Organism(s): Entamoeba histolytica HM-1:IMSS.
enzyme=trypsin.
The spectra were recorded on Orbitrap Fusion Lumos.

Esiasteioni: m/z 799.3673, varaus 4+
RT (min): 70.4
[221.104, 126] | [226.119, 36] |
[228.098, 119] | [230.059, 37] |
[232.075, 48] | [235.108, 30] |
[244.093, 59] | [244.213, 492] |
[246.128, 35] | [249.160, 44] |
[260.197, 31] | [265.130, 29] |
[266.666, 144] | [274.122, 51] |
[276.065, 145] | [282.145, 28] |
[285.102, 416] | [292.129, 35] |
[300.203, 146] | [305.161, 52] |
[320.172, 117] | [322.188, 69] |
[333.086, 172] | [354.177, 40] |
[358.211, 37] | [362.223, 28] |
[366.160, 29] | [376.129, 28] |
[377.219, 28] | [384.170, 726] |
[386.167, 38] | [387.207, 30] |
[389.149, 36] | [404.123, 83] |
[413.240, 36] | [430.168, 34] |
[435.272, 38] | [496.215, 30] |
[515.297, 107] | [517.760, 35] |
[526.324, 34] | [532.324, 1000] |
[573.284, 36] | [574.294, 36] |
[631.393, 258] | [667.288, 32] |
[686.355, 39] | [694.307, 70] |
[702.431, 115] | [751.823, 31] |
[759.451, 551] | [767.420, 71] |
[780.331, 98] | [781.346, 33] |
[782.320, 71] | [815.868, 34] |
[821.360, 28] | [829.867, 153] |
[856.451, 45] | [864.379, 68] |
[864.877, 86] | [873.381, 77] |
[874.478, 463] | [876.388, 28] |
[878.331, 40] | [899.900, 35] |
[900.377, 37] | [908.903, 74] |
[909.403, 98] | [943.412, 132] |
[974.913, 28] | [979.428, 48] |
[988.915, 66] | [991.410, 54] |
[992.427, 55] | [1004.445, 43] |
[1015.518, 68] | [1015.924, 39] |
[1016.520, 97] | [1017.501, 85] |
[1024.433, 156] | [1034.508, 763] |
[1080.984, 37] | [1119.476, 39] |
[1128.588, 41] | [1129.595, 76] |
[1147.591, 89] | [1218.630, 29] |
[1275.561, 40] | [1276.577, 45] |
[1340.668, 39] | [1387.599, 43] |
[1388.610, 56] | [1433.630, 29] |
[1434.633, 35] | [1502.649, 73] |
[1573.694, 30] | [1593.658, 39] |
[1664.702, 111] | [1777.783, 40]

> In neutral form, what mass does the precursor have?
With 1.00728 as the proton mass, (m/z − 1.00728) × 4 = 3193.440 Da.

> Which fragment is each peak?
ion	m/z
y2	322.188
y3	435.272
y4	532.324
y4^2	266.666
y5	631.393
y6	702.431
y7	759.451
y8	874.478
y9	1034.508
y9^2	517.760
y10	1147.591
y10^2	574.294
y11	1218.630
b2	285.102
b3	384.170
b6	667.288
b7	782.320
b11	1387.599
b11^2	694.307
b12	1502.649
b12^2	751.823
b13^2	780.331
b14^2	829.867
b15^2	873.381
b16^2	908.903
b17^2	988.915
b18^2	1024.433
b19^2	1080.984
y2-NH3	305.161
y4-NH3	515.297
y10-H2O	1129.595
b2-CH4SO	221.104
b3-CH4SO	320.172
b3-H2O	366.160
b14-NH3^2	821.360
b15-H2O^2	864.379
b15-NH3^2	864.877
b16-H2O^2	899.900
b18-NH3^2	1015.924
internal AC[+57.0215]	232.075
internal QN[+0.9840]	244.093
internal IC[+57.0215]-CO	246.128
internal IC[+57.0215]	274.122
internal C[+57.0215]D	276.065
internal C[+57.0215]DG	333.086
internal PIF	358.211
internal IC[+57.0215]D	389.149
internal C[+57.0215]DGA	404.123
b16^2+i	909.403
b11+i	1388.610

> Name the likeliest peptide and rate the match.
  M[+15.9949]HVPGEDKYWQN[+0.9840]GVSAC[+57.0215]AIC[+57.0215]DGAVPIFR [very high]

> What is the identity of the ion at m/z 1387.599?
The ion b11 accounts for m/z 1387.599: the first 11 residues (MHVPGEDKYWQ), charge 1+.

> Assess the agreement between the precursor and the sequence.
m/z calculated: 799.3678. Resulting error: -0.6 ppm.

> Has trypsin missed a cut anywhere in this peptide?
After K8; 1 in total.

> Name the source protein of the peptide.
Thioredoxin reductase (EHI_155440, C4LW95), residues 124 to 151.